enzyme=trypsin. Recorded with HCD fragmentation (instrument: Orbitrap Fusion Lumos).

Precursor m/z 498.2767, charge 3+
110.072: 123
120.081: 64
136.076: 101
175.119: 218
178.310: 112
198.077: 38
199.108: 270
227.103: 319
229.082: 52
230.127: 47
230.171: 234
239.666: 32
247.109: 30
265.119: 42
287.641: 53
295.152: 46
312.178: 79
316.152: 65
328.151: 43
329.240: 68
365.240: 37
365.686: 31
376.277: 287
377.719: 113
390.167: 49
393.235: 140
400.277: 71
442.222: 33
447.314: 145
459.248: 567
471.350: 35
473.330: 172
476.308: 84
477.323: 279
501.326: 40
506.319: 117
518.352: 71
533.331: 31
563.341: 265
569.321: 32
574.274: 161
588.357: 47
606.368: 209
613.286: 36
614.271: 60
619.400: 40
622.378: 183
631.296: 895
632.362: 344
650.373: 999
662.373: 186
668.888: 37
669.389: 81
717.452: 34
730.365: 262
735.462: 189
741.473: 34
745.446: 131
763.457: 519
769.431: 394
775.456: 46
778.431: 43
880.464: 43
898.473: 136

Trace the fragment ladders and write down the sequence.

For the precursor at m/z 498.2767 in charge state 3+, the neutral mass is 1491.808 Da.

y series read C-terminus first; origin at water plus a proton (19.018):
y1 175.119: +156.101 = R
y2 312.178: +137.059 = H
y3 459.248: +147.070 = F
y4 574.274: +115.026 = D
y5 631.296: +57.022 = G
y6 730.365: +99.069 = V
Beyond the last y ion, up to the whole peptide (MH+): 762.45 = residues not identified by this step

b series, N-terminal residue first, counted from a proton (1.007):
b1 393.235: +392.228 = Y with the terminal +229.16
b2 506.319: +113.084 = L/I
b3 563.341: +57.022 = G
b4 650.373: +87.032 = S
b5 763.457: +113.084 = L/I

The match is [+229.1629]-YIGSLVGDFHR (calculated mass 1491.804 Da). The masses do not tell L from I, so that choice is not read from the ladders.

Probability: 99%
Annotation: 175.119 (y1), 312.178 (y2), 459.248 (y3), 230.127 (y3(2+)), 574.274 (y4), 287.641 (y4(2+)), 631.296 (y5), 316.152 (y5(2+)), 730.365 (y6), 365.686 (y6(2+)), 393.235 (b1), 506.319 (b2), 563.341 (b3), 650.373 (b4), 763.457 (b5), 295.152 (y2-NH3), 442.222 (y3-NH3), 613.286 (y5-H2O), 614.271 (y5-NH3), 632.362 (b4-H2O), 745.446 (b5-H2O), 365.240 (a1), 622.378 (a4), 735.462 (a5), 110.072 (imm H), 120.081 (imm F), 136.076 (imm Y), 230.171 (whole tag)